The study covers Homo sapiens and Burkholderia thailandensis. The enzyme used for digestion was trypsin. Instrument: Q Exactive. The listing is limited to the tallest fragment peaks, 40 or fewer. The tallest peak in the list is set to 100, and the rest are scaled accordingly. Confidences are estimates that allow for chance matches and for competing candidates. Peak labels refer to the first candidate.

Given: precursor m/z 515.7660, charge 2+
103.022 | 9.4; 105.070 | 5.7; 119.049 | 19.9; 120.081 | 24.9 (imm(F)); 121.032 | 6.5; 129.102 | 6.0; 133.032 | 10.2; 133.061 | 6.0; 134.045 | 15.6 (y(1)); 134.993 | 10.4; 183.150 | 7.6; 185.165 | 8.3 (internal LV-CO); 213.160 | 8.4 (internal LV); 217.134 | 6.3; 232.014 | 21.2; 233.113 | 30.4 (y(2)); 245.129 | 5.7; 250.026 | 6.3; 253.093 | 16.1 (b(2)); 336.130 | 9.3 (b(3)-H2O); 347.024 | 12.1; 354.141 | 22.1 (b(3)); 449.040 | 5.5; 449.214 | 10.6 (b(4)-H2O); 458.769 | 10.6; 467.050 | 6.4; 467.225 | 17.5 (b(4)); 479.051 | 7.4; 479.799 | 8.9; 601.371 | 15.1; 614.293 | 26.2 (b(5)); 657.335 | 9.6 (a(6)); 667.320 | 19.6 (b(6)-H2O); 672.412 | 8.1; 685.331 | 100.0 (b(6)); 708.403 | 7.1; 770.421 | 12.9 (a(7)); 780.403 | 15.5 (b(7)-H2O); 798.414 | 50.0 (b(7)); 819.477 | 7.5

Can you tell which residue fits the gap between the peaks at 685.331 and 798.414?
Delta = 113.083; match: leucine or isoleucine (L/I) (residue mass 113.084).

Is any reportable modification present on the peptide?
Negative.

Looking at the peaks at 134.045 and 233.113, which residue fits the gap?
The difference is 99.068, which corresponds to valine (V), residue mass 99.068.

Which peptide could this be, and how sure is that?
DHTLFALVD, 99%